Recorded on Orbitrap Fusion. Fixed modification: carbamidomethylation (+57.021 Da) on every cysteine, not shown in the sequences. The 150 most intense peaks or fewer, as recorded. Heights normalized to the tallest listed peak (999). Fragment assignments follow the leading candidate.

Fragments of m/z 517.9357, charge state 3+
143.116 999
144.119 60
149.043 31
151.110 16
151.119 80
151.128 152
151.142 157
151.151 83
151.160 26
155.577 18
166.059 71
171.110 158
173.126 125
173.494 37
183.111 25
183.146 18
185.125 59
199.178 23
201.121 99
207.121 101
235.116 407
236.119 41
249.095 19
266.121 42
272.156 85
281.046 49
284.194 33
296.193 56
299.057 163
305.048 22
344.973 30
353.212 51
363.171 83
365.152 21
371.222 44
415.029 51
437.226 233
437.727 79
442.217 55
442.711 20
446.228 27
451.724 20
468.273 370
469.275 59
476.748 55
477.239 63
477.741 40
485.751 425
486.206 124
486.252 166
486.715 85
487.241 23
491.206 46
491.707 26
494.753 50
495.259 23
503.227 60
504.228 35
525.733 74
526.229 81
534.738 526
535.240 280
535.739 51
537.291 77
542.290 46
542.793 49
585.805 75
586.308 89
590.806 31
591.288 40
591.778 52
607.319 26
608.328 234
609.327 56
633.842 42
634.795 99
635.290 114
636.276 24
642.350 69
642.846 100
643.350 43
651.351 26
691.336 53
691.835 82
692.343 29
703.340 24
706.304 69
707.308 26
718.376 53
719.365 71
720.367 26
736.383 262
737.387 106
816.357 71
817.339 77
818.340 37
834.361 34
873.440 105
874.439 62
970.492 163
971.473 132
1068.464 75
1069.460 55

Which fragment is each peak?
ion	m/z
y1	185.125
y2	272.156
y4	468.273
y6	706.304
y7	834.361
y8++	486.206
y9	1068.464
y9++	534.738
y11++	634.795
y12++	691.336
b2	171.110
b3	284.194
b4	371.222
b11++	591.288
y5-H3PO4	537.291
y6-H3PO4	608.328
y7-H3PO4	736.383
y7-H2O	816.357
y7-NH3	817.339
y8-H3PO4	873.440
y8-H3PO4++	437.226
y9-H3PO4	970.492
y9-H3PO4++	485.751
y9-H2O++	525.733
y9-NH3++	526.229
y11-H3PO4++	585.805
y12-H3PO4++	642.350
b4-H2O	353.212
b11-H3PO4++	542.290
a2	143.116
int. LS-CO	173.126
int. LS-H2O	183.111
int. LS	201.121
int. PH-CO	207.121
int. PH	235.116
int. HQ	266.121
int. PHQ	363.171
a2 isotope	144.119
int. PH isotope	236.119
y8-H3PO4++ isotope	437.727
y4 isotope	469.275
y9-H3PO4++ isotope	486.252
y8++ isotope	486.715
y9++ isotope	535.240
y9++ 2nd isotope	535.739
b11-H3PO4++ isotope	542.793
y11-H3PO4++ isotope	586.308
y6-H3PO4 isotope	609.327
y11++ isotope	635.290
y12-H3PO4++ isotope	642.846
y12-H3PO4++ 2nd isotope	643.350
y12++ isotope	691.835
y12++ 2nd isotope	692.343
y6 isotope	707.308
y7-H3PO4 isotope	737.387
y7-NH3 isotope	818.340
y8-H3PO4 isotope	874.439
y9 isotope	1069.460

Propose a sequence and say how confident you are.
GILSLPHQAS[Phospho]PVSR[Label:13C(6)15N(4)] (confidence 0.99)

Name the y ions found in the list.
y1, y2, y4, y6, y7, y8, y9, y11 and y12.

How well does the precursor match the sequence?
By calculation the m/z is 517.9355, which means an error of +0.5 ppm.